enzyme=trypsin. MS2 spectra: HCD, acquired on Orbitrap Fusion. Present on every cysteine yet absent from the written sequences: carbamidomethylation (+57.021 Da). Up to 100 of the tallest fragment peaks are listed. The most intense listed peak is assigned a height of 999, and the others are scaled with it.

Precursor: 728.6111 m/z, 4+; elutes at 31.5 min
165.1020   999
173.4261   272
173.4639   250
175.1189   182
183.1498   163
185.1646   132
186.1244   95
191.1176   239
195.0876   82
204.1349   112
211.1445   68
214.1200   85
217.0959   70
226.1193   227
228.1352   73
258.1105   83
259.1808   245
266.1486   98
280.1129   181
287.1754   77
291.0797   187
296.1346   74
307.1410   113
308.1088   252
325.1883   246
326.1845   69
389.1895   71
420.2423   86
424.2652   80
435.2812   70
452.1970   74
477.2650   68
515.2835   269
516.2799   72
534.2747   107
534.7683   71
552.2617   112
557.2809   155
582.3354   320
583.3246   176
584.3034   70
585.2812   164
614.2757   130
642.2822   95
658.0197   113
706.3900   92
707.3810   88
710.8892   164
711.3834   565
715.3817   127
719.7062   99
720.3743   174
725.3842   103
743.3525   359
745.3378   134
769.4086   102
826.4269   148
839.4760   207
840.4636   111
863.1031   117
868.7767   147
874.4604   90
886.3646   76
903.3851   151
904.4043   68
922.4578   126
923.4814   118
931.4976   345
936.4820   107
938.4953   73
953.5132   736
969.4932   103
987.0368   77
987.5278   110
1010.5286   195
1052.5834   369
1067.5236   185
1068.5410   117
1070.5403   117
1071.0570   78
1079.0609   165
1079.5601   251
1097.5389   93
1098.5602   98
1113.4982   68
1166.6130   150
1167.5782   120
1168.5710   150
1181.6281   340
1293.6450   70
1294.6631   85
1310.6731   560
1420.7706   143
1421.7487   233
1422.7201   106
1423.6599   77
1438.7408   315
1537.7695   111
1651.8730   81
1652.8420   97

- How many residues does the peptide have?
  It has 25 residues.

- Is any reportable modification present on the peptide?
  No modification to report.

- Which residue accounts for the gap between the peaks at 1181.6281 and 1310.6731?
  Spacing 129.0450 -> glutamate (E), residue mass 129.0426.

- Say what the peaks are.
  y1 +R 175.1189
y4 +FFL 582.3354
y5 +E 711.3834
y6 +K 839.4760
y6(2+) 420.2423
y7 +N 953.5132
y7(2+) 477.2650
y8 +V 1052.5834
y9 +E 1181.6281
y10 +E 1310.6731
y11 +Q 1438.7408
y12(2+) +V 769.4086
y13(2+) +N 826.4269
y15(2+) +PI 931.4976
y17(2+) +GT 1010.5286
y18(2+) +H 1079.0609
y18(3+) 719.7062
y23(3+) 868.7767
b2 +FC 308.1088
y7-NH3 936.4820
y10-NH3 1293.6450
y14-NH3(2+) 874.4604
y18-NH3(2+) 1070.5403
a2 280.1129
int. HGT 296.1346
int. PIN 325.1883
y18(2+) 13C 1079.5601

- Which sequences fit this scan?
  FCGGGYLHGTPINVQEEVNKEFFLR
Certainty: firm, 99%

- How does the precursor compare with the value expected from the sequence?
  The calculated m/z comes out at 728.6104, for an error of +1.0 ppm.

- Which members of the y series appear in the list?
  y1, y4, y5, y6, y7, y8, y9, y10, y11, y12, y13, y15, y17, y18 and y23.

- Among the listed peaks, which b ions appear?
  b2.